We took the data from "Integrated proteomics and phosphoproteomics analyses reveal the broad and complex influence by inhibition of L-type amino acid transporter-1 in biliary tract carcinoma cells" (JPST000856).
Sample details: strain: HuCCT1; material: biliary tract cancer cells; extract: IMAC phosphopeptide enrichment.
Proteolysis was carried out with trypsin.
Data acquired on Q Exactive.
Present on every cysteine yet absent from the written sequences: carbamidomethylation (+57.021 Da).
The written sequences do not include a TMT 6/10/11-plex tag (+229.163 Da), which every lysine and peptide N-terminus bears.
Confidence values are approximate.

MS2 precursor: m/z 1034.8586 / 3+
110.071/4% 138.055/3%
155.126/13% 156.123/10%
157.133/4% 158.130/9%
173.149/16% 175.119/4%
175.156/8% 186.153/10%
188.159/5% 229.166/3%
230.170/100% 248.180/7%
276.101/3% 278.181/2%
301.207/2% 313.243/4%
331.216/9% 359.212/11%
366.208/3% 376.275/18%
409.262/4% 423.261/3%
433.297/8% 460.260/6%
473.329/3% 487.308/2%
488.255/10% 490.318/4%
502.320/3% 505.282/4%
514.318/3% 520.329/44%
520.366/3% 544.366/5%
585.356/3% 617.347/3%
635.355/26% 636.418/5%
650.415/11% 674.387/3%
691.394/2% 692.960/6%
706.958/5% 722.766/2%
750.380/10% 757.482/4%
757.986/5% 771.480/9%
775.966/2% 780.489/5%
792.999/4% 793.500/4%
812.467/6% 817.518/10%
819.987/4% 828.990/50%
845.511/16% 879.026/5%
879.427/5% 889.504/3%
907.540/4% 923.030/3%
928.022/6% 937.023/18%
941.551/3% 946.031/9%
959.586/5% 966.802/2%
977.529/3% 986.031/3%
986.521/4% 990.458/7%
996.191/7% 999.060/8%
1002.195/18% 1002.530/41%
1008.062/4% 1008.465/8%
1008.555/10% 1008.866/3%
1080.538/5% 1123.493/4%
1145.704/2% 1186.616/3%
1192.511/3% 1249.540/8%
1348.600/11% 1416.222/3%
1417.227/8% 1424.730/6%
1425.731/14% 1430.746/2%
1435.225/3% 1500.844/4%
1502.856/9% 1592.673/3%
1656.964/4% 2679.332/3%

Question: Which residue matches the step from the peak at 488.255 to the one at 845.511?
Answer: They sit 357.256 apart, and that matches lysine (K) with a TMT 6/10/11-plex tag (residue mass 357.258).

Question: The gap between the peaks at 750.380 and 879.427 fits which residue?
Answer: The observed gap, 129.047, agrees with the residue mass of glutamate (E), 129.043.

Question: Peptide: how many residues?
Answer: It contains 19 residues.

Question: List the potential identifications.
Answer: EEKPKIEDVGS(ph)DEEDDSGK (confident)

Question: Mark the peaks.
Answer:
230.170 → cleaved tag
331.216 → a(1)
359.212 → b(1)
376.275 → y(1)
423.261 → b(3)++
433.297 → y(2)
460.260 → a(2)
487.308 → EK internal
488.255 → b(2)
502.320 → y(3)-H2O
520.329 → y(3)
617.347 → y(4)-H2O
635.355 → y(4)
650.415 → b(5)++
706.958 → b(6)++
750.380 → y(5)
771.480 → b(7)++
812.467 → PKIED internal
817.518 → a(3)
819.987 → b(8)-H2O++
828.990 → b(8)++
845.511 → b(3)
879.427 → y(6)
941.551 → b(11)-H3PO4++
990.458 → y(7)-H2O
999.060 → b(12)-H3PO4++
1002.195 → parent-H3PO4+++
1002.530 → parent-H3PO4+++ isotope
1008.465 → y(7)
1080.538 → y(16)-H3PO4++
1123.493 → y(8)
1192.511 → y(9)-H3PO4
1249.540 → y(10)-H3PO4
1348.600 → y(11)-H3PO4
1592.673 → y(13)-H3PO4
1656.964 → b(8)

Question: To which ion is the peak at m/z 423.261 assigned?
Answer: Ion b(3)++ is the peak at m/z 423.261: the first 3 residues (EEK), charge 2+.

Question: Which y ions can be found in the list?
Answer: y1, y2, y3, y4, y5, y6, y7 and y8.